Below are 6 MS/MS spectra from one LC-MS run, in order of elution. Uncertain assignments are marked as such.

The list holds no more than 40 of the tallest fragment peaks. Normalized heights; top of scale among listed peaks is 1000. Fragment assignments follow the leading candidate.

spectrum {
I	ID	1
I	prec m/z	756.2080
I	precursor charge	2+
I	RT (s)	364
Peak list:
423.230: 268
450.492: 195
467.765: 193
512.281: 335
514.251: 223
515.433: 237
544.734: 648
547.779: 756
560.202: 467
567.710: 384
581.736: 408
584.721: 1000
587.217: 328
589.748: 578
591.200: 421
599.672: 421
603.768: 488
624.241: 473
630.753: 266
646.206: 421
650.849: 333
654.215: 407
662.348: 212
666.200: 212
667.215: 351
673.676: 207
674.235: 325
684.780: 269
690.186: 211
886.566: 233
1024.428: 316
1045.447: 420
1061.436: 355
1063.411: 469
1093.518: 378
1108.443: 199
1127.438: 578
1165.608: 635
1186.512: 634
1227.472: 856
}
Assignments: none made
Match: no reliable match

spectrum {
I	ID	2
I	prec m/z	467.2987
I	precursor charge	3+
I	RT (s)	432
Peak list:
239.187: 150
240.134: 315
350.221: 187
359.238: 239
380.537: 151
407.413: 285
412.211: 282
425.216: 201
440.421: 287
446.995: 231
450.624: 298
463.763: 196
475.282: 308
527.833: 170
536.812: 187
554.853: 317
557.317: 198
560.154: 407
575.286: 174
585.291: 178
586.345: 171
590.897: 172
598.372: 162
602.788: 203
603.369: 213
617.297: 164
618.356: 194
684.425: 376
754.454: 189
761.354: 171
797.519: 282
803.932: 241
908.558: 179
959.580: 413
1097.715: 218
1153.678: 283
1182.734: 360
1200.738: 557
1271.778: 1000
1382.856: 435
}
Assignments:
- y6-NH3 2+, 350.221
- y4, 475.282
- b9 2+, 527.833
- y5-NH3, 586.345
- y5, 603.369
- b6, 684.425
- b7, 797.519
- b8-NH3, 908.558
- y8, 959.580
- b10, 1182.734
- y10, 1200.738
- y11, 1271.778
Match: KALKKDLKEKAK
P(correct): 90%

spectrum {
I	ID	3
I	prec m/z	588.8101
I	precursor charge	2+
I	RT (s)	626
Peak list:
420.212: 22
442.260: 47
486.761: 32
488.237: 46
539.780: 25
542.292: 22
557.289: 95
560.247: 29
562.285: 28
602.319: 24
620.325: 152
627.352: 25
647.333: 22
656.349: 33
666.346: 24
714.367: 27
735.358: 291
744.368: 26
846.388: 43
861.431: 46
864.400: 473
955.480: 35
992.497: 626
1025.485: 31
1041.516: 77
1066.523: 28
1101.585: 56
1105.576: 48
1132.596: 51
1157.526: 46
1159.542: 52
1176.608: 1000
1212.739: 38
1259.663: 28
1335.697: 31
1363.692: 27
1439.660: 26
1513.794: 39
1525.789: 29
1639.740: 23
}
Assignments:
- y4, 420.212
- b4, 442.260
- y9-NH3 2+, 488.237
- b10-H2O 2+, 542.292
- b5, 557.289
- y6-H2O, 602.319
- y6, 620.325
- b6, 656.349
- y7, 735.358
- y8-H2O, 846.388
- y8, 864.400
- y9, 992.497
- b10, 1101.585
- y10, 1105.576
- parent, 1176.608
Match: ALKEDVTRSTG
P(correct): 99%

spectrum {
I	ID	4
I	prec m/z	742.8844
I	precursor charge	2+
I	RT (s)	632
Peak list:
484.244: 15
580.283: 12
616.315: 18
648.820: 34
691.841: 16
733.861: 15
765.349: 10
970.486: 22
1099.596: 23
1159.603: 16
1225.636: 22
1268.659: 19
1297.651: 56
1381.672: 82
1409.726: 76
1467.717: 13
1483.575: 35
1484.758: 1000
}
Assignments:
- y5, 484.244
- b11 2+, 580.283
- b6, 616.315
- b12 2+, 648.820
- parent-H2O 2+, 733.861
- y9, 970.486
- b11, 1159.603
- b13, 1409.726
- parent, 1484.758
Match: SVAEKTKEQASHLG
P(correct): 90%

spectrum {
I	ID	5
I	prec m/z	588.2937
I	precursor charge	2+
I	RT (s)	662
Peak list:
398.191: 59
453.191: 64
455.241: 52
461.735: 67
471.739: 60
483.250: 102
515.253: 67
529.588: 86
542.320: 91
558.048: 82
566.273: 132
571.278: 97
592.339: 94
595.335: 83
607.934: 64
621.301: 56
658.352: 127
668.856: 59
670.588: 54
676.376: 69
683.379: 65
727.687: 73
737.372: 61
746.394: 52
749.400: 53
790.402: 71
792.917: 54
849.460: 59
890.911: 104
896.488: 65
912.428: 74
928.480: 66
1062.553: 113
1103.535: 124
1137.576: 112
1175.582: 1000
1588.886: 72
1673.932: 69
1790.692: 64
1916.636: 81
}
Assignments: none made
Match: unknown

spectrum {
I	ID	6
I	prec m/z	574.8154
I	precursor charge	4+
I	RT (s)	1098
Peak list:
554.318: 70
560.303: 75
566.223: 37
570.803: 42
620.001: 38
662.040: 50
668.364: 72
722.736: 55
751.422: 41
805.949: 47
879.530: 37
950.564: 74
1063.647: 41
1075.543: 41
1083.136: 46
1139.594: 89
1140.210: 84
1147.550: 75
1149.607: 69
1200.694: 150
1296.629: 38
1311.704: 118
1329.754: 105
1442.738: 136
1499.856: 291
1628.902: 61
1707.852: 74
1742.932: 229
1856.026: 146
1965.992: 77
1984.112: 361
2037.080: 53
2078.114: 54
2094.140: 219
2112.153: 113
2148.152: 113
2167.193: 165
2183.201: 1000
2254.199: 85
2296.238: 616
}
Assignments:
- b5, 554.318
- y17 3+, 662.040
- b6, 668.364
- y6, 751.422
- y14-H2O 2+, 805.949
- y7, 879.530
- y8, 950.564
- y9, 1063.647
- b19 2+, 1075.543
- y19-H2O 2+, 1083.136
- y10, 1200.694
- y11-H2O, 1311.704
- y11, 1329.754
- y13, 1499.856
- y14, 1628.902
- y15, 1742.932
- y16, 1856.026
- y17, 1984.112
- b18, 2037.080
- y18-H2O, 2094.140
- y18, 2112.153
- y19, 2183.201
- parent, 2296.238
Match: (ac)-AAQKINEGLEHLAKAEKYLK
P(correct): 99%

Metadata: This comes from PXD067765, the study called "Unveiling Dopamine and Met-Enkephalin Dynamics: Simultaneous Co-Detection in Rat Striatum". Species sampled: Rattus norvegicus. Conditions of this sample: material: striatal slice releasate; extract: C18 microbead capture. No protease was added before measurement. Measured on timsTOF Pro 2.